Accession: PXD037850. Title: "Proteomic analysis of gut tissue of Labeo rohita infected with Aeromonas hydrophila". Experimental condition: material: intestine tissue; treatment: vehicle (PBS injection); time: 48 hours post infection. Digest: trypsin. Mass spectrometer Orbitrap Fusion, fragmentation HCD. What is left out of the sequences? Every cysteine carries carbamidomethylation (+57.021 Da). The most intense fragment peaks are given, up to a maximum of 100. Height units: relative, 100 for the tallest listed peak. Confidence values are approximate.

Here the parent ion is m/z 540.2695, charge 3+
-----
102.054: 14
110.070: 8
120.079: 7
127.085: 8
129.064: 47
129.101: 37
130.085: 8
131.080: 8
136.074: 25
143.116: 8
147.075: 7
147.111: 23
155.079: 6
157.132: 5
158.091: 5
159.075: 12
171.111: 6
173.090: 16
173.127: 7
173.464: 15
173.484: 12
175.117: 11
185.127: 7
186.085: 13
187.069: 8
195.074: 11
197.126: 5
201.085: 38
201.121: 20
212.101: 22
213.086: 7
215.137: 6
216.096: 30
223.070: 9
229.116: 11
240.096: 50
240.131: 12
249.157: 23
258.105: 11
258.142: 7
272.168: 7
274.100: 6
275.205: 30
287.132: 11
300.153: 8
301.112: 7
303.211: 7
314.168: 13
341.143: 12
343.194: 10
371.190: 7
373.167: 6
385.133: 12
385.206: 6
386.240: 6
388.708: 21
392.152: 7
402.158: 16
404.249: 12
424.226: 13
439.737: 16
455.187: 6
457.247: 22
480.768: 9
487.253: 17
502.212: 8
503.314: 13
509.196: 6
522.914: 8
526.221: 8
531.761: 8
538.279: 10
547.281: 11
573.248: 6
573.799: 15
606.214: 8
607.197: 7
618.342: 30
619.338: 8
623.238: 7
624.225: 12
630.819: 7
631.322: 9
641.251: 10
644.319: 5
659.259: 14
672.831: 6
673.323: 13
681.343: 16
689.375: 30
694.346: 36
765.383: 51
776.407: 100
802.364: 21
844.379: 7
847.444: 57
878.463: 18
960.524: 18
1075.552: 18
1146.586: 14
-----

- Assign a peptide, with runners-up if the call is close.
  EQTNADLASADVEKK
Confidence: 99%

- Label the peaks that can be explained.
  102.054 a(1), 129.101 y(1)-H2O, 130.085 y(1)-NH3, 147.111 y(1), 240.096 b(2)-H2O, 258.105 b(2), 274.100 internal-SAD, 275.205 y(2), 287.132 internal-TNA, 300.153 internal-ADL, 301.112 internal-NAD, 341.143 b(3)-H2O, 343.194 internal-LASA, 371.190 internal-ADLA, 373.167 internal-SADV, 386.240 y(3)-H2O, 388.708 y(7) 2+, 402.158 internal-TNAD, 404.249 y(3), 424.226 y(8) 2+, 455.187 b(4)-H2O, 480.768 y(9) 2+, 503.314 y(4), 526.221 b(5)-H2O, 538.279 y(10) 2+, 573.799 y(11) 2+, 618.342 y(5), 630.819 y(12) 2+, 631.322 y(12) 2+ M+1, 641.251 b(6)-H2O, 659.259 b(6), 672.831 y(13)-NH3 2+, 681.343 y(13) 2+, 689.375 y(6), 776.407 y(7), 847.444 y(8), 960.524 y(9), 1075.552 y(10), 1146.586 y(11)
Looks chimeric with: AEIAFEDRK, 2+, precursor 539.78. Ions: 201.085 b(2), 303.211 y(2), 314.168 b(3), 385.206 b(4), 547.281 y(4), 694.346 y(5), 765.383 y(6), 878.463 y(7)